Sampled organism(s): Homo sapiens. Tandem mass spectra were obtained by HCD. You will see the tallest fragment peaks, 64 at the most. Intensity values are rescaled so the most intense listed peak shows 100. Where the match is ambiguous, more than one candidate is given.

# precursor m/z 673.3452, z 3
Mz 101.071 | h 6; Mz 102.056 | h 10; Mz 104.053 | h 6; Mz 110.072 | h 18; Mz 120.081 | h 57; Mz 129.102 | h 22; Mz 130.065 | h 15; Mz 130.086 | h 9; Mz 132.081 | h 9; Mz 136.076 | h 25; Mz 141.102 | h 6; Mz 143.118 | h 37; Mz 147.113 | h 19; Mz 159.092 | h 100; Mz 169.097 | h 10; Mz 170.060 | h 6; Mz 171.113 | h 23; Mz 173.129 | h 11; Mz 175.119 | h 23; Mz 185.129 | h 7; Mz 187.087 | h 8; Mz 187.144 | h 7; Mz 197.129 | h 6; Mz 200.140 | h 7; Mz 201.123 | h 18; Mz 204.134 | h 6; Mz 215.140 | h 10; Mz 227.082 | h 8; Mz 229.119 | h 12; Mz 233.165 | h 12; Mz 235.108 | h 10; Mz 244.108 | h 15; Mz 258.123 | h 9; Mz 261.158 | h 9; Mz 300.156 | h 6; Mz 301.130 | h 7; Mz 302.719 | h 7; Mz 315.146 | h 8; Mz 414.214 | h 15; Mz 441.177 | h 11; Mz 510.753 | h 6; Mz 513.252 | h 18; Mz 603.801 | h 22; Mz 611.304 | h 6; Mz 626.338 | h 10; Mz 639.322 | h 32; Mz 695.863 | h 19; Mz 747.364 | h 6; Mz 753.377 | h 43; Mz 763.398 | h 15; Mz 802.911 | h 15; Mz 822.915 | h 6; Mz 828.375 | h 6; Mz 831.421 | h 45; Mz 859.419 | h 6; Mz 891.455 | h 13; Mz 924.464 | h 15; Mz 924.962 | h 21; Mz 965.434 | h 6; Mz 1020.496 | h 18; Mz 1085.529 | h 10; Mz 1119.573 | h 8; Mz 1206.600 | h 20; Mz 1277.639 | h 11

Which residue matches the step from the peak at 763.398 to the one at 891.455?
That is a gap of 128.057, so it matches glutamine (Q) (residue mass 128.059).

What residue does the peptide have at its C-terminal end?
The residue is arginine (R).

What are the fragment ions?
mz,ion
101.071,immonium Q
102.056,immonium E
110.072,immonium H
143.118,a2
159.092,immonium W
171.113,b2
175.119,y1
185.129,LA internal
201.123,DL-CO internal
229.119,DL internal
244.108,WG internal
258.123,AW internal
300.156,DLA internal
315.146,AWG internal
414.214,b4
510.753,y8++
513.252,y4
603.801,y10++
626.338,y5
639.322,y11++
695.863,y12++
763.398,y6
802.911,y14++
822.915,y15-NH3++
831.421,y15++
891.455,y7
924.464,y16++
924.962,y16++ isotope
1020.496,y8
1119.573,y9
1206.600,y10
1277.639,y11

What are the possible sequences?
#1 VAWGVDLASVEQHINSHR (99%)

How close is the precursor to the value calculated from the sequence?
The m/z calculates to 673.3449, so the error is +0.4 ppm.

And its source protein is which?
Desmoplakin (DSP, P15924), residues 205 to 222.